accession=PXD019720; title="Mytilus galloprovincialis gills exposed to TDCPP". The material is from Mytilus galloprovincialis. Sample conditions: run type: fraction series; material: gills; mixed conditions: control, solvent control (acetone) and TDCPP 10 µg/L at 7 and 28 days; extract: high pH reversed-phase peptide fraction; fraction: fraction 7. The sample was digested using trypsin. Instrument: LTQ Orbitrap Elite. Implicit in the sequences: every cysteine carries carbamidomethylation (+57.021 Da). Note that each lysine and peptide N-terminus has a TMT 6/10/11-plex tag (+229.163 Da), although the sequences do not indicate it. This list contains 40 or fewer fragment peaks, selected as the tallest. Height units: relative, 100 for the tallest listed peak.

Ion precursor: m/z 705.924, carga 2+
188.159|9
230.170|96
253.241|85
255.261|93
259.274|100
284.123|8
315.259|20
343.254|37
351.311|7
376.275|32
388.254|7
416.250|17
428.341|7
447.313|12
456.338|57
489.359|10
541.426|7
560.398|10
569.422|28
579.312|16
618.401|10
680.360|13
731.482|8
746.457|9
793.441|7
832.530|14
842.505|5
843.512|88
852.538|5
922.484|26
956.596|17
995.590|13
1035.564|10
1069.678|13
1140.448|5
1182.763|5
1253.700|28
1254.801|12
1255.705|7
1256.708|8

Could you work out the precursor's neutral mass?
The neutral mass is 1409.833 Da, from (m/z − 1.00728) × 2.

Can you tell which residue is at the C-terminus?
Lysine [K].

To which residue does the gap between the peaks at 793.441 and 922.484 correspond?
A gap of 129.043 fits glutamate (E), residue mass 129.043.

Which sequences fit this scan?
{"WYTLEIK": "99%"}

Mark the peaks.
230.170,tag ion
376.275,y1
388.254,a1
416.250,b1
489.359,y2
579.312,b2
618.401,y3
680.360,b3
731.482,y4
793.441,b4
832.530,y5
922.484,b5
995.590,y6
1035.564,b6

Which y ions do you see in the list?
y1, y2, y3, y4, y5 and y6.

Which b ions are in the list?
b1, b2, b3, b4, b5 and b6.

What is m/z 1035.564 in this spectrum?
m/z 1035.564 = b6; the first 6 residues (WYTLEI), charge 1+.

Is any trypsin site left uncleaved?
None.